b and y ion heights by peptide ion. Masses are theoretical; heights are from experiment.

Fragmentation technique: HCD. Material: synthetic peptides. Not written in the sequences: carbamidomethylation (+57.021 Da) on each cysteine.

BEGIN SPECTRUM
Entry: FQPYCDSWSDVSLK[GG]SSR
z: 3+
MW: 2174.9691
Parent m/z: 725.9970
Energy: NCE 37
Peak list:
    175.119  17 [y1]
    262.151  10 [y2]
    276.134  43 [b2]
    296.164  2 [y4^2]
    349.183  41 [y3]
    352.706  4 [y5^2]
    373.187  2 [b3]
    396.222  2 [y6^2]
    591.321  49 [y4]
    704.405  32 [y5]
    791.437  100 [y6]
    890.505  57 [y7]
    950.928  2 [y15^2]
    1005.532  39 [y8]
    1092.564  76 [y9]
    1278.644  23 [y10]
    1365.676  25 [y11]
    1480.703  15 [y12]
    1640.733  14 [y13]
    1803.797  3 [y14]
END SPECTRUM

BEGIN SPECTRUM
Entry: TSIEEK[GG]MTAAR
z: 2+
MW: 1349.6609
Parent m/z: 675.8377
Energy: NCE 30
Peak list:
    175.119  14 [y1]
    189.087  25 [b2]
    246.156  14 [y2]
    302.171  7 [b3]
    317.193  18 [y3]
    396.213  4 [y6^2]
    418.241  29 [y4]
    431.214  10 [b4]
    460.735  5 [y7^2]
    525.256  13 [y8^2]
    549.281  51 [y5]
    560.256  3 [b5]
    581.798  33 [y9^2]
    625.314  13 [y10^2]
    791.419  45 [y6]
    802.394  6 [b6]
    920.462  67 [y7]
    933.435  4 [b7]
    1034.482  2 [b8]
    1049.504  100 [y8]
    1162.589  18 [y9]
END SPECTRUM

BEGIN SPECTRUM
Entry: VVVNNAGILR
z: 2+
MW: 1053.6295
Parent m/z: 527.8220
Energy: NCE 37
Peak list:
    175.119  26 [y1]
    199.144  82 [b2]
    288.203  10 [y2]
    298.213  4 [b3]
    401.287  4 [y3]
    458.309  33 [y4]
    529.346  25 [y5]
    643.389  35 [y6]
    757.432  75 [y7]
    856.500  100 [y8]
    955.568  8 [y9]
END SPECTRUM

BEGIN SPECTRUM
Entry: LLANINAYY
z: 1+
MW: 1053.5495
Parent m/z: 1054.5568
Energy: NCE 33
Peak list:
    182.081  2 [y1]
    227.175  69 [b2]
    298.213  34 [b3]
    345.145  22 [y2]
    412.255  100 [b4]
    525.340  31 [b5]
    530.225  1 [y4]
    639.382  8 [b6]
    710.420  19 [b7]
    873.483  2 [b8]
END SPECTRUM

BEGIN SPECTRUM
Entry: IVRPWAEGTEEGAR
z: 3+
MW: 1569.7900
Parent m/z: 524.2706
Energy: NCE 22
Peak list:
    175.119  11 [y1]
    213.160  37 [b2]
    246.156  11 [y2]
    281.135  11 [y5^2]
    303.178  53 [y3]
    326.700  5 [b5^2]
    331.659  26 [y6^2]
    360.170  26 [y7^2]
    362.219  37 [b6^2]
    369.261  26 [b3]
    424.691  16 [y8^2]
    426.740  95 [b7^2]
    432.220  95 [y4]
    455.251  42 [b8^2]
    460.209  11 [y9^2]
    505.775  53 [b9^2]
    561.263  100 [y5]
    570.296  21 [b10^2]
    601.775  16 [y11^2]
    634.817  16 [b11^2]
    652.393  16 [b5]
    662.310  47 [y6]
    663.328  16 [b12^2]
    679.826  74 [y12^2]
    719.332  79 [y7]
    723.430  53 [b6]
    729.360  32 [y13^2]
    848.374  26 [y8]
    852.473  53 [b7]
    909.494  26 [b8]
    1010.542  11 [b9]
END SPECTRUM

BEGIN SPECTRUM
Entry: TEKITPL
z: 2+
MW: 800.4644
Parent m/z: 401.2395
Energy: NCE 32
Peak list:
    229.155  100 [y2]
    231.098  12 [b2]
    330.202  14 [y3]
    335.692  3 [b6^2]
    359.193  12 [b3]
    472.277  21 [b4]
    571.381  15 [y5]
    573.324  32 [b5]
    700.424  3 [y6]
END SPECTRUM